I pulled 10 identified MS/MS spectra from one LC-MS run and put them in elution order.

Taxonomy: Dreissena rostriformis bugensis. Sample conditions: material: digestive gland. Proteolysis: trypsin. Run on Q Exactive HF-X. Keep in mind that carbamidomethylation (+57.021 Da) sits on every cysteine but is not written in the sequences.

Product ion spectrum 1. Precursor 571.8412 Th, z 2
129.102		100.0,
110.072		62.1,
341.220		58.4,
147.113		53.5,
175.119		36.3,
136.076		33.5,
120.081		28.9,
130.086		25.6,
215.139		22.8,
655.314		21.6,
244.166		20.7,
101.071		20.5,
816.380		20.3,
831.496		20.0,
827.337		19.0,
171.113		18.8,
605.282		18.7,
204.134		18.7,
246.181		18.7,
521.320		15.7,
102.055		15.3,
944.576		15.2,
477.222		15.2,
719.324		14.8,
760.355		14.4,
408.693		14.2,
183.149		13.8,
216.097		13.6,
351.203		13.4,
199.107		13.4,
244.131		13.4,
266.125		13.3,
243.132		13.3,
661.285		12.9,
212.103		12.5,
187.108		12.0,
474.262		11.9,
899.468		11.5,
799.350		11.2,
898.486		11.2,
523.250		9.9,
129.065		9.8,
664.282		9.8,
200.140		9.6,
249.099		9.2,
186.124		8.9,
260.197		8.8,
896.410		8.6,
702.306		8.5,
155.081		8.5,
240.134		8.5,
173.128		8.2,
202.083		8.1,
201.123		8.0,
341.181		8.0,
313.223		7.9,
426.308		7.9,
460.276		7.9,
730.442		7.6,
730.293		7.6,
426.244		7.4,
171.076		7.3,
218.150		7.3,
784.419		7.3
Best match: TPLTKDQVIK, 0.99
Precursor error: -2.5 ppm | Explained intensity: 28% | Backbone bonds with an ion: 7 of 9 | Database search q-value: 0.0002 | Protein: Proteasome subunit beta (DPMN_080736, A0A9D3YVR2)
Matched peaks:
- 101.07: Imm-Q
- 129.10: y1-18
- 130.09: y1-17
- 147.11: y1
- 171.11: a2
- 199.11: b2
- 260.20: y2
- 521.32: y9^2+
- 730.44: y6
- 784.42: b7
- 831.50: y7
- 944.58: y8

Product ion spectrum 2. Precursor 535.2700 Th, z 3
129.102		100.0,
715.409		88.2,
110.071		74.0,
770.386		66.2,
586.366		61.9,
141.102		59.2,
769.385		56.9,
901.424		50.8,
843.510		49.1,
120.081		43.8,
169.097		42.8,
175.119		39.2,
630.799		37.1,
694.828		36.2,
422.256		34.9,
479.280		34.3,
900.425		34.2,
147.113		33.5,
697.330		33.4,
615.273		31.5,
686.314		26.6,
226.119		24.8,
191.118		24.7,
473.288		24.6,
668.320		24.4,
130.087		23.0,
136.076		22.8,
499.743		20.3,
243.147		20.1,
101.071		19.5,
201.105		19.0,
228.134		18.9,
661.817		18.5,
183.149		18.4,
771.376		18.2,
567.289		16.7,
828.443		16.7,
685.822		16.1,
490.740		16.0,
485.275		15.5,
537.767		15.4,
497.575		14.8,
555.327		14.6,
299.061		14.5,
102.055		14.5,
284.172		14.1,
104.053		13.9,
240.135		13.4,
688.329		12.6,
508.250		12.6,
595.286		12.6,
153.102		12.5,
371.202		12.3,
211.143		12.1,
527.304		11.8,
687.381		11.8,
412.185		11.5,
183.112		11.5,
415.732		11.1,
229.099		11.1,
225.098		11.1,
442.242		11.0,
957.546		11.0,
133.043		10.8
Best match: LPAGADNHCIIASHK, 0.99
Precursor error: -3.4 ppm | Explained intensity: 24% | Backbone bonds with an ion: 9 of 14 | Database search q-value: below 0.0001 | Protein: Uncharacterized protein (DPMN_005099, A0A9D4RTK6)
Matched peaks:
- 110.07: Imm-H
- 129.10: y1-18
- 130.09: y1-17
- 133.04: Imm-C(cam)
- 147.11: y1
- 183.15: a2
- 211.14: b2
- 284.17: y2
- 371.20: y3
- 442.24: y4
- 497.58: y14^3+
- 555.33: y5
- 661.82: y12^2+
- 688.33: y13-18^2+
- 697.33: y13^2+
- 828.44: y7

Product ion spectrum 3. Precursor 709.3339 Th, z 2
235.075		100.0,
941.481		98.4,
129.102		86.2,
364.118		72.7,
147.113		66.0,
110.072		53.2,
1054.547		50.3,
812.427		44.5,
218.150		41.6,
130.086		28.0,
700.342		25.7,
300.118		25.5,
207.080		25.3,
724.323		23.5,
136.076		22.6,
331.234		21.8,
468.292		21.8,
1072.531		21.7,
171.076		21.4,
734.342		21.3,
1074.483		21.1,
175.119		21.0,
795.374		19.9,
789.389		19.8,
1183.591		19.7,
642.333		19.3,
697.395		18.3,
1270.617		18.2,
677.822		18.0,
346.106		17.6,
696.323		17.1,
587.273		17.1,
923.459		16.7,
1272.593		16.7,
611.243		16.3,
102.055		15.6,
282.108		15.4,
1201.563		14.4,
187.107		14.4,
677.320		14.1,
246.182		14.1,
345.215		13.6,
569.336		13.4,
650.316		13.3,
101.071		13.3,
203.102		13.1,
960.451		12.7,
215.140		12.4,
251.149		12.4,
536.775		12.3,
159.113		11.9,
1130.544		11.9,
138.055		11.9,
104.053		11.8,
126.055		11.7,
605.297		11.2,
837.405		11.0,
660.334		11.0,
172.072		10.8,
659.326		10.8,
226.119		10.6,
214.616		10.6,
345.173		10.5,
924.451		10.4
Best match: M(ox)SEIEDQTHLAK, 0.99
Precursor error: -1.6 ppm | Explained intensity: 55% | Backbone bonds with an ion: 10 of 11 | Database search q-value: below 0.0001 | Protein: Band 7 domain-containing protein (DPMN_035263, A0A9D4M980)
Matched peaks:
- 101.07: Imm-Q
- 102.06: Imm-E
- 104.05: Imm-M
- 110.07: Imm-H
- 129.10: y1-18
- 130.09: y1-17
- 147.11: y1
- 171.08: b2-64
- 207.08: a2
- 218.15: y2
- 235.08: b2
- 251.15: internal HL
- 300.12: b3-64
- 331.23: y3
- 346.11: b3-18
- 364.12: b3
- 468.29: y4
- 569.34: y5
- 697.40: y6
- 812.43: y7
- 923.46: y8-18
- 924.45: y8-17
- 1054.55: y9
- 1183.59: y10
- 1270.62: y11

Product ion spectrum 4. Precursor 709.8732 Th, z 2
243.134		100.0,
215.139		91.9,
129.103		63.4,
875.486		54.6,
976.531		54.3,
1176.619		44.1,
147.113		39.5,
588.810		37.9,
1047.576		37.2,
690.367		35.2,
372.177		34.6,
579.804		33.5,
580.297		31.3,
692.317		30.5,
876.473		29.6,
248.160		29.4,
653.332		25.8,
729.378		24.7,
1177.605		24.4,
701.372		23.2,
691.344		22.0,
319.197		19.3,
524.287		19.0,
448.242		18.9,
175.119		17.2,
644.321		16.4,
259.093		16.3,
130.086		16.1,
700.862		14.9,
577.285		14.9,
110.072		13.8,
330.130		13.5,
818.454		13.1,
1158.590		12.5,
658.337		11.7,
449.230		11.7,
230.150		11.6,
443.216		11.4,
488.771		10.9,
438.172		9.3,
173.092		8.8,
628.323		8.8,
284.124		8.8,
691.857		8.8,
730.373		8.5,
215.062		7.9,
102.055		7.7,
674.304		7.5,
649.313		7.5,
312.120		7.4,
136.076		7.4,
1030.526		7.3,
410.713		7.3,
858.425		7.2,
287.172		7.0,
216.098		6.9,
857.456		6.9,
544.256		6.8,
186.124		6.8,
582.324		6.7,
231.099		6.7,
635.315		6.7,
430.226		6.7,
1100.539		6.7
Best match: LEEATGKLEEATK, 0.99
Precursor error: +1.3 ppm | Explained intensity: 77% | Backbone bonds with an ion: 12 of 12 | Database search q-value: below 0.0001 | Protein: Tropomyosin (DPMN_114642, A0A9D4QRY0)
Matched peaks:
- 102.06: Imm-E
- 129.10: y1-18
- 130.09: y1-17
- 147.11: y1
- 173.09: internal AT
- 186.12: internal GK
- 215.14: a2
- 230.15: y2-18
- 231.10: internal EE-28
- 243.13: b2
- 248.16: y2
- 259.09: internal EE
- 287.17: internal TGK
- 312.12: internal EEA-18
- 319.20: y3
- 330.13: internal EEA
- 372.18: b3
- 430.23: y4-18
- 443.22: b4
- 448.24: y4
- 488.77: y9^2+
- 524.29: y10^2+
- 544.26: b5
- 577.29: y5
- 579.80: y11-18^2+
- 580.30: y11-17^2+
- 588.81: y11^2+
- 644.32: y12-18^2+
- 653.33: y12^2+
- 690.37: y6
- 700.86: prec-18^2+
- 729.38: b7
- 818.45: y7
- 875.49: y8
- 976.53: y9
- 1047.58: y10
- 1100.54: b10
- 1158.59: y11-18
- 1176.62: y11

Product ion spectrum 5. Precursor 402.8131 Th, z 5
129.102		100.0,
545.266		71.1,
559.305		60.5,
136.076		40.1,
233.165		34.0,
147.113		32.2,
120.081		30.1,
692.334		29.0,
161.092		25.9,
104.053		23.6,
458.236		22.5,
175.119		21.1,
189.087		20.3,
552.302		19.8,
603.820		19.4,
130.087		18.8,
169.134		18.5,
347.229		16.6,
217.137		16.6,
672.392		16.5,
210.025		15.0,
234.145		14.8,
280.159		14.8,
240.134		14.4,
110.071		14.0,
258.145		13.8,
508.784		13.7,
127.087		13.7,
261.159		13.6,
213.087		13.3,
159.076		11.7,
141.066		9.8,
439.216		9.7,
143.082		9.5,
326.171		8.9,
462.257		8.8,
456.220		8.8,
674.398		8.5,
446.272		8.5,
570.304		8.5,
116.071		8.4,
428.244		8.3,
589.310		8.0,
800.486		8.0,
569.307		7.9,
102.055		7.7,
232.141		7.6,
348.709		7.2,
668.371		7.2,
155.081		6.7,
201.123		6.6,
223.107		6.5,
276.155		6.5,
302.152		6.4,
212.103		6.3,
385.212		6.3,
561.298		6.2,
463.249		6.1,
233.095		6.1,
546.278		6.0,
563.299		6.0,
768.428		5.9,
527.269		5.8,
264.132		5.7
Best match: IMGPNYKPGKKEDLYEK, 0.90
Precursor error: -0.0 ppm | Explained intensity: 32% | Backbone bonds with an ion: 7 of 16 | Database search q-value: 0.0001 | Protein: Tr-type G domain-containing protein (DPMN_107685, A0A9D4K7C8)
Matched peaks:
- 102.06: Imm-E
- 104.05: Imm-M
- 129.10: y1-18
- 130.09: y1-17
- 136.08: Imm-Y
- 147.11: y1
- 217.14: a2
- 258.15: y2-18
- 276.16: y2
- 302.15: b3
- 439.22: y3
- 552.30: y4
- 570.30: y14^3+
- 589.31: y15^3+
- 603.82: y10^2+
Another precursor seems to contribute: TSSEKIPDLSK (3+, m/z 402.22): b2 189.09, y2 234.15, y3 347.23, y4 462.26, y5 559.31, y6 672.39, y7 800.49

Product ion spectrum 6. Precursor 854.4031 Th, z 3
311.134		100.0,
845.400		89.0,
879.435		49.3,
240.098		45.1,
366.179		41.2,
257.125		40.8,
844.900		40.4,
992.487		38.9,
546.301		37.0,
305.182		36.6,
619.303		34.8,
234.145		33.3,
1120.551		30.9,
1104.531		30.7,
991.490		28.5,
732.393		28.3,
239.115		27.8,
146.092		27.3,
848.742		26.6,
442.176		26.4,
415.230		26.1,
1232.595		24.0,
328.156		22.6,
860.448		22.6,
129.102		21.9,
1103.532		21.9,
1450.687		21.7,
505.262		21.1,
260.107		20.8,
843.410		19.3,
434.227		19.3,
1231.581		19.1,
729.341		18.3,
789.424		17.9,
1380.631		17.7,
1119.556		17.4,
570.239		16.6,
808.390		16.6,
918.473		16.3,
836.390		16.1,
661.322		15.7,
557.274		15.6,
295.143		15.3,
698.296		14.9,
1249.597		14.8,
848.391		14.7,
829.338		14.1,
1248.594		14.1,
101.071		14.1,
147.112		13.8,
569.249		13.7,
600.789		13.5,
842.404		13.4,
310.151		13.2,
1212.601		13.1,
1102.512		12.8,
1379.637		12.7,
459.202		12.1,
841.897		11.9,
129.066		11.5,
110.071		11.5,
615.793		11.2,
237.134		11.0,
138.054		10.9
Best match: FFREEVAPHSEQWEKDGQVSR, 0.90
Precursor error: -8.6 ppm | Explained intensity: 27% | Backbone bonds with an ion: 12 of 20 | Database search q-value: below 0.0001 | Protein: Long-chain specific acyl-CoA dehydrogenase, mitochondrial (DPMN_077922, A0A9D3YPJ5)
Matched peaks:
- 101.07: Imm-Q
- 110.07: Imm-H
- 295.14: b2
- 434.23: b3-17
- 546.30: y5
- 557.27: b9^2+
- 600.79: b10^2+
- 661.32: y6
- 729.34: b12^2+
- 789.42: y7
- 808.39: b6
- 841.90: y14^2+
- 842.40: y14^2+ M+1
- 848.39: prec-18^3+
- 848.74: prec-17^3+
- 879.44: b7
- 918.47: y8
- 991.49: y17^2+
- 1104.53: y9
- 1232.60: y10

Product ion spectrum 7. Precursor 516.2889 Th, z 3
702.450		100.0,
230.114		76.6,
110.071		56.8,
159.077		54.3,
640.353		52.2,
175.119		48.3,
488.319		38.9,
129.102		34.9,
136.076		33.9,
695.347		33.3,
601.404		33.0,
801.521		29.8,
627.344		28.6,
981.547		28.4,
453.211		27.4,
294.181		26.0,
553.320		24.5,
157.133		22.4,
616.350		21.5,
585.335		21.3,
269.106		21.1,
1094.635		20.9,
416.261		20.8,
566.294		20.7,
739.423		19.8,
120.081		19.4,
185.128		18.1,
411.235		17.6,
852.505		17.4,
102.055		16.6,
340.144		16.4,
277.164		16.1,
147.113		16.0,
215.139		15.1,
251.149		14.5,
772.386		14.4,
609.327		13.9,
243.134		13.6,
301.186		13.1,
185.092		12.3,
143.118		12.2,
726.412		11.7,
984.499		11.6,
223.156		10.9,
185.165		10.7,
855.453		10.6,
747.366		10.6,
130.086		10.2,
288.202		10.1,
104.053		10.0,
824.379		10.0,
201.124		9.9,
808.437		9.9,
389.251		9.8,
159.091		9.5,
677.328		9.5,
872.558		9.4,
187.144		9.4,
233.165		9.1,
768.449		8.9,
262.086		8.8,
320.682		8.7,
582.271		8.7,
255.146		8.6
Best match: IAMHLELVSHQIR, 0.99
Precursor error: -0.1 ppm | Explained intensity: 36% | Backbone bonds with an ion: 11 of 12 | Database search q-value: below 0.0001 | Protein: EF-hand domain-containing protein (DPMN_012851, A0A9D4N384)
Matched peaks:
- 102.06: Imm-E
- 104.05: Imm-M
- 110.07: Imm-H
- 157.13: a2
- 175.12: y1
- 185.13: b2
- 277.16: y4^2+
- 288.20: y2
- 320.68: y5^2+
- 340.14: internal AMH
- 411.24: y10^3+
- 416.26: y3
- 553.32: y4
- 616.35: y10^2+
- 640.35: y5
- 695.35: b6
- 739.42: y6
- 808.44: b7
- 852.51: y7
- 981.55: y8
- 1094.64: y9
Another precursor seems to contribute: IVREEVEELYDR (3+, m/z 517.27): y3 453.21, y4 566.29, b5 627.34, b6 726.41, y6 824.38, b7 855.45, b8 984.50

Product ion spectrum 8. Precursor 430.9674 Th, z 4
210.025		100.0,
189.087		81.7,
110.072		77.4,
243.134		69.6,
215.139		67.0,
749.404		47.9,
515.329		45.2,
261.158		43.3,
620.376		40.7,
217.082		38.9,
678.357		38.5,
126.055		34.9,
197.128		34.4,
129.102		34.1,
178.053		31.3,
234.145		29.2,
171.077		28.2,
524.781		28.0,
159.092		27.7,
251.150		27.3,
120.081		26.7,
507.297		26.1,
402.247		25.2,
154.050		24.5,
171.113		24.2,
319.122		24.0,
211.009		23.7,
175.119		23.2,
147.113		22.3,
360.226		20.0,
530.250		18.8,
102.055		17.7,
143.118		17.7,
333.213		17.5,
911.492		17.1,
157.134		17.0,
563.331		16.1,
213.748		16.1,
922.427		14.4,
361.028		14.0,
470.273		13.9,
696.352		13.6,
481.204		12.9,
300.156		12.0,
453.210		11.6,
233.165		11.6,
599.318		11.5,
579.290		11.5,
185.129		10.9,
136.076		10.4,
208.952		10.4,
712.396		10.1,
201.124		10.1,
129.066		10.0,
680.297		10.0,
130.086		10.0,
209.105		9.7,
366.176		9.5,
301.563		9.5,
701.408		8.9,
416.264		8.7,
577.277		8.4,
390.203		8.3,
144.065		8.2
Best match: SEIDDLHAQIEHVSK, 0.99
Precursor error: -1.3 ppm | Explained intensity: 29% | Backbone bonds with an ion: 10 of 14 | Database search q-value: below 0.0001
Matched peaks:
- 102.06: Imm-E
- 110.07: Imm-H
- 129.10: y1-18
- 130.09: y1-17
- 147.11: y1
- 189.09: a2
- 217.08: b2
- 234.15: y2
- 333.21: y3
- 366.18: internal DLH
- 453.21: internal EHVS
- 470.27: y4
- 481.20: internal DDLH
- 524.78: y9^2+
- 599.32: y5
- 696.35: y12^2+
- 712.40: y6
- 911.49: y8

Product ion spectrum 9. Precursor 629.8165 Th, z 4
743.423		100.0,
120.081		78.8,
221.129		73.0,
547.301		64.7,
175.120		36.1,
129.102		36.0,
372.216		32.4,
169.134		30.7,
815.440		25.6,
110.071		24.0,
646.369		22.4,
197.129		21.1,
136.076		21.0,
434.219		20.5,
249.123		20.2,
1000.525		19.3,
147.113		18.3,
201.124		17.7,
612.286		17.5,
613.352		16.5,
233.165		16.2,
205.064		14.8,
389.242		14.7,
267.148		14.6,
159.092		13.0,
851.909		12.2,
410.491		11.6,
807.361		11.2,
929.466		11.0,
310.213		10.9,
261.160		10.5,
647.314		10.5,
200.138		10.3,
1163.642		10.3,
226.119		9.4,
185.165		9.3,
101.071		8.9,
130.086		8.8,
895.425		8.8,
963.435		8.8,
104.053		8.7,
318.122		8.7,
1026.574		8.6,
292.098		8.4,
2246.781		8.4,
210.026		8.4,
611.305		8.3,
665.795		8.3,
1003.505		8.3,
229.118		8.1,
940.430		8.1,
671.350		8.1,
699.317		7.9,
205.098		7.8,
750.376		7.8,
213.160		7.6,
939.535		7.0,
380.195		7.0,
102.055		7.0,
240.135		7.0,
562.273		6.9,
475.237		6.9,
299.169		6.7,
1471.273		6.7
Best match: TFM(ox)GSVSDYVLHHSPVPVLVCR, 0.90
Precursor error: +0.7 ppm | Explained intensity: 58% | Backbone bonds with an ion: 9 of 21 | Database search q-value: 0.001 | Protein: UspA domain-containing protein (DPMN_016795, A0A9D4S5V4)
Matched peaks:
- 104.05: Imm-M
- 110.07: Imm-H
- 120.08: Imm-F
- 136.08: Imm-Y
- 169.13: internal PV-28
- 175.12: y1
- 185.17: internal VL-28
- 197.13: internal PV
- 205.06: internal M(ox)G
- 213.16: internal VL
- 221.13: a2
- 249.12: b2
- 292.10: internal M(ox)GS
- 310.21: internal PVL
- 318.12: y2-17
- 372.22: y6^2+
- 434.22: y3
- 547.30: y4
- 646.37: y5
- 743.42: y6
- 939.54: y8
- 1026.57: y9
- 1163.64: y10

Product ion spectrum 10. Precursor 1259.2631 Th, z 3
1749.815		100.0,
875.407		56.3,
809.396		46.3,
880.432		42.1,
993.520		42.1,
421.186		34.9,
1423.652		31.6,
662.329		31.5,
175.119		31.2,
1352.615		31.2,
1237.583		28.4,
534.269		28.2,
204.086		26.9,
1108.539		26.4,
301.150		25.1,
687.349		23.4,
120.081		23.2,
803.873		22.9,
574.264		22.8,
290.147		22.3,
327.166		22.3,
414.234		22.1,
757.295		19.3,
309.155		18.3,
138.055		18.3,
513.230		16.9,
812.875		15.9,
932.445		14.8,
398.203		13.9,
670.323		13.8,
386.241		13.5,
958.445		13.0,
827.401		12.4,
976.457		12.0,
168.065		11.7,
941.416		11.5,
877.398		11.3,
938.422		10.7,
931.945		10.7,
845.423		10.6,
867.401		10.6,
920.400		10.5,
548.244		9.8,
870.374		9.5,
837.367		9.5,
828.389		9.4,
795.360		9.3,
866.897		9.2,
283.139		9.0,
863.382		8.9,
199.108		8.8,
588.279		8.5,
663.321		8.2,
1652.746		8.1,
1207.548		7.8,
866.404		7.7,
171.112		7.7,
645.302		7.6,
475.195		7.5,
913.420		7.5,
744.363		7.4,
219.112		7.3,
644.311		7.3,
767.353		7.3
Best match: VSNICLGTMTFGQNTFAAIPTQADEDIAFQIMDR, 0.99
Precursor error: -0.4 ppm | Explained intensity: 81% | Backbone bonds with an ion: 22 of 33 | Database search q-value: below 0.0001 | Protein: NADP-dependent oxidoreductase domain-containing protein (DPMN_009317, A0A9D4MZU3)
Matched peaks:
- 120.08: Imm-F
- 171.11: internal LG
- 175.12: y1
- 199.11: internal PT
- 219.11: internal FA
- 283.14: b3-18
- 290.15: y2
- 301.15: b3
- 309.16: internal PTQ-18
- 327.17: internal PTQ
- 386.24: a4
- 398.20: internal PTQA
- 414.23: b4
- 421.19: y3
- 475.20: internal SNIC
- 513.23: internal PTQAD
- 534.27: y4
- 574.26: b5
- 644.31: y5-18
- 645.30: y5-17
- 662.33: y5
- 670.32: b6-17
- 687.35: b6
- 744.36: b7
- 767.35: y13-18^2+
- 809.40: y6
- 827.40: b8-18
- 828.39: b8-17
- 845.42: b8
- 866.40: y15-18^2+
- 866.90: y15-17^2+
- 867.40: y15-17^2+ M+1
- 875.41: y15^2+
- 880.43: y7
- 931.95: y16^2+
- 932.45: y16^2+ M+1
- 958.45: b9-18
- 976.46: b9
- 993.52: y8
- 1108.54: y9
- 1207.55: b11-17
- 1237.58: y10
- 1352.62: y11
- 1423.65: y12
- 1652.75: y14
- 1749.82: y15